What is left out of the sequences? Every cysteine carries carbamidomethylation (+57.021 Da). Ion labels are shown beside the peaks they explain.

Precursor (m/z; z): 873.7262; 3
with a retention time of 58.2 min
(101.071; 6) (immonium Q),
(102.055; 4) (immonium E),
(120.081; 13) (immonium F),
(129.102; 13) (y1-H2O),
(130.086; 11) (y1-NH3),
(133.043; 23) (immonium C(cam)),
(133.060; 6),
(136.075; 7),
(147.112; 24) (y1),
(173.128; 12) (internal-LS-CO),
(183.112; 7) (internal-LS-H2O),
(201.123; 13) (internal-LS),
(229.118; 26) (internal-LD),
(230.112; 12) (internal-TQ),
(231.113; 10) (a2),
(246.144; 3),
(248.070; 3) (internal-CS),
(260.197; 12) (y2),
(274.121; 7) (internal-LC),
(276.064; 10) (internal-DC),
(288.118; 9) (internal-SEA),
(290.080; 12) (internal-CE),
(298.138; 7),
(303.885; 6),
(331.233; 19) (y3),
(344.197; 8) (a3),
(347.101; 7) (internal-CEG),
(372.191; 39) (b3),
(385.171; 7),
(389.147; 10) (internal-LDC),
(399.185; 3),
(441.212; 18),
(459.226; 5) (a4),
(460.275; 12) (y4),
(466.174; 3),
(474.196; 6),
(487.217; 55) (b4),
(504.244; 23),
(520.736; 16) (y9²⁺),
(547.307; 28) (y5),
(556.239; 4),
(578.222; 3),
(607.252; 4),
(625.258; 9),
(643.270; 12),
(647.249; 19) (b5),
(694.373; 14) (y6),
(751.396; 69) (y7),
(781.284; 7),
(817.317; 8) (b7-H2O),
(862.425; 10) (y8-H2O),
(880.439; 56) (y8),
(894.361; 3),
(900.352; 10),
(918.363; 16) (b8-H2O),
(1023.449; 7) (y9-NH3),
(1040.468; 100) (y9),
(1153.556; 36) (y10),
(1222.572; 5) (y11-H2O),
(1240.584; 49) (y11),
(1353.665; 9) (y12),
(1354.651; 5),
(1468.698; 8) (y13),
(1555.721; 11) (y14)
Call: [Gln->pyro-Glu]-QFLDCSTTQSDLSLCEGFSEALK
ID confidence: near certain, 99%
Modifications: cyclisation to pyroglutamate on the N-terminus; Elemental formula: C111H171N27O42S2; Bonds covered: 17 of 22; Precursor neutral mass: 2618.157 Da; Order not shown by the fragments: Q1-L3, S6-Q9

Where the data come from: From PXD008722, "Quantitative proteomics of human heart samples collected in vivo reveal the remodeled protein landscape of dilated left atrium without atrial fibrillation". Material from Homo sapiens was analysed. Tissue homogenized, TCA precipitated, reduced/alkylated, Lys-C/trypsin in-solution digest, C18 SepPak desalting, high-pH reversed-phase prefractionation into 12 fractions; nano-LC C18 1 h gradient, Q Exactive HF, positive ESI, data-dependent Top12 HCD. Sample conditions: material: right atrium biopsy; clinical group: mitral valve regurgitation; fraction: 3. The sample was digested using trypsin. Fragmentation | HCD.